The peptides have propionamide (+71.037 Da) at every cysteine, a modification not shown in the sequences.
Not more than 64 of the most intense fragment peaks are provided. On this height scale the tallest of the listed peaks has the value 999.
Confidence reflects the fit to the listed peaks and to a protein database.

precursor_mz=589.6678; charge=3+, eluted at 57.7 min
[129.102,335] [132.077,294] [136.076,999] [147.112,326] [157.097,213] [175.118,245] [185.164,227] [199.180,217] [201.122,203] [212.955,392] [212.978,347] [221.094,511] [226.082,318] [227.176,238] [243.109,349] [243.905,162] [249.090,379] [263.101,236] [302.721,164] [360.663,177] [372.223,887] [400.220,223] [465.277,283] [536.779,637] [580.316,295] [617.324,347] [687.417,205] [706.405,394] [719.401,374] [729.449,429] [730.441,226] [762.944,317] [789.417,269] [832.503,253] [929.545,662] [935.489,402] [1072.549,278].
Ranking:
* NQLLLLHNQLLYER: 90%
PTMs: none
Precursor mass error: -1.3 ppm
Matched intensity: 33%
Taxon: Bos taurus
Observed mass: 1765.982 Da
Order taken from the database: N1-Q2, N8-E13
Assignments: 136.08 [immonium Y] | 175.12 [y1] | 226.08 [b2-NH3] | 243.11 [b2] | 536.78 [y8²⁺] | 706.41 [y11²⁺] | 762.94 [y12²⁺] | 832.50 [b7] | 935.49 [y7] | 1072.55 [y8]

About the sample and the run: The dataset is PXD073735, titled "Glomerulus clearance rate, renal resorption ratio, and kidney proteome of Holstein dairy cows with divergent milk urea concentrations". In terms of species, the sample is from Bos taurus. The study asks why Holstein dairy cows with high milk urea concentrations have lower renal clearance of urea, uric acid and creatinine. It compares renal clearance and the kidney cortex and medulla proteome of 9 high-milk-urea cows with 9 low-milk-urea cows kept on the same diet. The sample: strain: German Holstein; material: kidney cortex and medulla; medium: total mixed ration, 15% crude protein. Enzyme used for proteolysis: trypsin. Acquired on Q Exactive HF.